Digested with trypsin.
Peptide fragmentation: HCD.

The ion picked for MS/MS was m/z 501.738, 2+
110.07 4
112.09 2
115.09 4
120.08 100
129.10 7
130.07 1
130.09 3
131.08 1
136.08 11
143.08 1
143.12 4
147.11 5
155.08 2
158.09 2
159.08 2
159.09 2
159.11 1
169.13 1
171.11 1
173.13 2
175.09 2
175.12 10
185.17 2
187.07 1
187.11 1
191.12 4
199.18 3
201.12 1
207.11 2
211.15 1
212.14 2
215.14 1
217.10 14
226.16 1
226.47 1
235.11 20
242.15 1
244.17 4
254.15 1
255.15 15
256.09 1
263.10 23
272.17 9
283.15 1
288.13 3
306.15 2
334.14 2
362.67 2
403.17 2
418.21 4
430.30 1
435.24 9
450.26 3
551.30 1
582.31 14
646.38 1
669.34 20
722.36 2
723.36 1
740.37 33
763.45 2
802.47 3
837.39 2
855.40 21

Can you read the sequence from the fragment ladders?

The precursor, m/z 501.738 with charge state 2+, has neutral mass 1001.461 Da.

The y series is read from the C-terminus and starts from water plus a proton (19.018):
y1 175.12: +156.10 = R
y2 272.17: +97.05 = P
y3 435.24: +163.07 = Y
y4 582.31: +147.07 = F
y5 669.34: +87.03 = S
y6 740.37: +71.03 = A
y7 855.40: +115.03 = D
The last y ion falls 147.07 short of MH+, which corresponds to F

b series (read from the N-terminus; start 1.007, a proton):
b2 263.10: +262.09 = perhaps D + F, or M + M (order unknown)
b3 334.14: +71.04 = A

The peptide that matches is FDASFYPR, with a calculated mass of 1001.461 Da.

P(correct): 99%
Peak labels: imm R-17 112.09, imm F 120.08, internal AS-28 131.08, imm Y 136.08, y1-17 158.09, internal AS 159.08, y1 175.12, internal DA 187.07, a2 235.11, y2-17 255.15, b2 263.10, y2 272.17, y4-17^2 283.15, a3 306.15, b3 334.14, b4-18 403.17, y3-17 418.21, y3 435.24, y4 582.31, y5 669.34, y6-18 722.36, y6 740.37, y7-18 837.39, y7 855.40